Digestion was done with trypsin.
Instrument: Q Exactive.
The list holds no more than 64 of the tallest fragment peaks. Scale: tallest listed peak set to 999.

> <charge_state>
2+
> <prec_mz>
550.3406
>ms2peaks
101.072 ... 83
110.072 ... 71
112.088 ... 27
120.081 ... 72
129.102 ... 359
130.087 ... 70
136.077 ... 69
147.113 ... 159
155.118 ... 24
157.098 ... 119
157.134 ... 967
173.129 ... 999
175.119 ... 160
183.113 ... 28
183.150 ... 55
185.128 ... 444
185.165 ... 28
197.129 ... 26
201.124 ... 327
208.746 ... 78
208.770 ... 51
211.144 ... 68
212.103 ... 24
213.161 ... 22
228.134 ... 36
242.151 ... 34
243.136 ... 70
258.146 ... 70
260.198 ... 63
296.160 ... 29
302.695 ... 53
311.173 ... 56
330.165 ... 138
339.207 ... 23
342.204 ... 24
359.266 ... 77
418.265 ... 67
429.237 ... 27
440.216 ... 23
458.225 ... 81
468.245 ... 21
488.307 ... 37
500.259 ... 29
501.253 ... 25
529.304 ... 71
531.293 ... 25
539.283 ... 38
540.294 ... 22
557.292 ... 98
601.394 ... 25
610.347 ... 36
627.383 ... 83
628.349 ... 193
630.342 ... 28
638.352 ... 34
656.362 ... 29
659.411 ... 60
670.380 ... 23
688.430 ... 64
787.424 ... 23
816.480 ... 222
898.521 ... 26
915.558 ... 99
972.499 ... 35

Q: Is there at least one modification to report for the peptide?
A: Modifications to report: none.

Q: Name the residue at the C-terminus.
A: K, that is, lysine.

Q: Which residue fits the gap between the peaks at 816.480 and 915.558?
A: gap=99.078; residue=valine (V); residue mass=99.068

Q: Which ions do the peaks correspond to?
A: y1 +K (147.11), y2 +I (260.20), y3 +V (359.27), y4 +E (488.31), y5 +L (601.39), y6 +S (688.43), y8 +GA (816.48), y9 +V (915.56), b2 +AI (185.13), y1-H2O (129.10), y1-NH3 (130.09), y9-NH3 (898.52), a2 (157.13), int VGA (228.13), int SLE (330.17), int LEV (342.20), int SLEV (429.24)

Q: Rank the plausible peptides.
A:
1. AIVGASLEVIK [0.99]

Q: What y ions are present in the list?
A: y1, y2, y3, y4, y5, y6, y8 and y9.

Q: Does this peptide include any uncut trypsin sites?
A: Missed sites: 0.